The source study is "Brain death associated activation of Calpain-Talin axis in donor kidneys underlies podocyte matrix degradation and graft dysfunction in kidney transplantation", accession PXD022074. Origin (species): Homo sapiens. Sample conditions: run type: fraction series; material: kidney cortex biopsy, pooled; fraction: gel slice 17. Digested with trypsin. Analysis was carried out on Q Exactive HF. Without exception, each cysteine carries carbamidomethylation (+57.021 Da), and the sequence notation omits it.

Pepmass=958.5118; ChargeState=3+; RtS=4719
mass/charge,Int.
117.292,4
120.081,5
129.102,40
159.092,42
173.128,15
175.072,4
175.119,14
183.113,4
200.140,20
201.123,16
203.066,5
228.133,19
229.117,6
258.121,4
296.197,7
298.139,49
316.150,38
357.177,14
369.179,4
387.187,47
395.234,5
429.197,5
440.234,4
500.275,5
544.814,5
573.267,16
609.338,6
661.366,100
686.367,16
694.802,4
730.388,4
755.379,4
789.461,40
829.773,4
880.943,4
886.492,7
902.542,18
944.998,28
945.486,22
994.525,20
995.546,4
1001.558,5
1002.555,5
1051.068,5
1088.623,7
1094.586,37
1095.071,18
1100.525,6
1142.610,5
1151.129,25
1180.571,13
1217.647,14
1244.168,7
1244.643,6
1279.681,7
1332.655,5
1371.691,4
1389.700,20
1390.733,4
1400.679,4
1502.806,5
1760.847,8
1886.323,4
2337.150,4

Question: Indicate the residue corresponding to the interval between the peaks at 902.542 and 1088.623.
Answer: The gap equals 186.081 and corresponds to tryptophan (W), which has a residue mass of 186.079.

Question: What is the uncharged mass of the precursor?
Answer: 2872.514 Da, obtained as 3 × (m/z − 1.00728).

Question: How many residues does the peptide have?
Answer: Its length is 24 residues.

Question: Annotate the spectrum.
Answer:
- 175.119: y1
- 661.366: y5
- 789.461: y6
- 395.234: y6 2+
- 902.542: y7
- 1088.623: y8
- 544.814: y8 2+
- 609.338: y9 2+
- 1389.700: y11
- 1502.806: y12
- 880.943: y14 2+
- 944.998: y15 2+
- 994.525: y16 2+
- 1051.068: y17 2+
- 1094.586: y18 2+
- 1151.129: y19 2+
- 1244.168: y20 2+
- 1279.681: y21 2+
- 203.066: b2
- 316.150: b3
- 387.187: b4
- 573.267: b5
- 686.367: b12 2+
- 1142.610: y19-NH3 2+
- 298.139: b3-H2O
- 369.179: b4-H2O
- 755.379: b7-H2O
- 175.072: a2
- 173.128: int. SL-CO
- 183.113: int. SL-H2O
- 201.123: int. SL
- 258.121: int. AW
- 429.197: int. EELG
- 120.081: immonium F
- 159.092: immonium W

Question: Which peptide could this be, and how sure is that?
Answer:
1) DSLAWLSLVKEELGDEWLKPELFR [confident]

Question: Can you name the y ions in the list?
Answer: y1, y5, y6, y7, y8, y9, y11, y12, y14, y15, y16, y17, y18, y19, y20 and y21.

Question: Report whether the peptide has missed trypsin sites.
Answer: n = 1; after K10.

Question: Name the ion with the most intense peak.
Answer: mz=661.366; ion=y5; description=the last 5 residues (PELFR), charge 1+

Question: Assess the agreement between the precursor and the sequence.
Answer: Using the theoretical m/z of 958.5076, one obtains an error of +4.3 ppm.